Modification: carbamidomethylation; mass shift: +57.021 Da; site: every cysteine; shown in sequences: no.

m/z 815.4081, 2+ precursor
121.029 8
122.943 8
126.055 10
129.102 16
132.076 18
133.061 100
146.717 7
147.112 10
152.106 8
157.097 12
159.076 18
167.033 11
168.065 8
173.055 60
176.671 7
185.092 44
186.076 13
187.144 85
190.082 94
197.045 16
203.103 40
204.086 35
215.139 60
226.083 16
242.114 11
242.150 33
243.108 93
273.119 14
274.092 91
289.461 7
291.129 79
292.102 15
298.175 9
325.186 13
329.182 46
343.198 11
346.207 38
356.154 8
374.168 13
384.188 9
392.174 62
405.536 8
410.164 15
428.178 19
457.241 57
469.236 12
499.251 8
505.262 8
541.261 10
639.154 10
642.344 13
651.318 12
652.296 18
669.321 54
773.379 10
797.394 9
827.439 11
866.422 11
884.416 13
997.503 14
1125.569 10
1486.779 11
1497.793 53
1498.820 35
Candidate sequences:
  TLNQPDSQLQLTTGN: 99%
Modifications: none
Explained intensity: 64%
Cleavages seen: 11 of 14
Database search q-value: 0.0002
Protein match: Alpha-1-antitrypsin (SERPINA1, P01009)
Protein positions: 126-140
Measured neutral mass: 1628.802 Da
Fragment annotation: 133.061 is y1; 190.082 is y2; 243.108 is NQ internal; 187.144 is a2; 291.129 is y3; 392.174 is y4; 173.055 is y2-NH3; 215.139 is b2; 457.241 is b4; 669.321 is b6; 329.182 is b3; 185.092 is TT-H2O internal; 203.103 is TT internal; 242.150 is QL internal; 428.178 is QPDS internal; 652.296 is b6-NH3; 159.076 is TG internal; 273.119 is y3-H2O; 997.503 is b9; 325.186 is QLT-H2O internal; 884.416 is b8; 374.168 is y4-H2O; 651.318 is b6-H2O; 343.198 is QLT internal; 541.261 is PDSQL internal; 505.262 is y5

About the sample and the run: Biological source: Homo sapiens. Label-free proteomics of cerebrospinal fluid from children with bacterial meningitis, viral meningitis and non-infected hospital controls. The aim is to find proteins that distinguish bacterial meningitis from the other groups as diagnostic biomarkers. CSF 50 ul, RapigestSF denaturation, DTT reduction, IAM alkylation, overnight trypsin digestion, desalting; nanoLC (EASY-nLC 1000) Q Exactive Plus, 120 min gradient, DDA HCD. Sample conditions: material: cerebrospinal fluid. Cleaved with trypsin. Where isotope peaks gave a fragment's charge, it was converted to its singly charged m/z.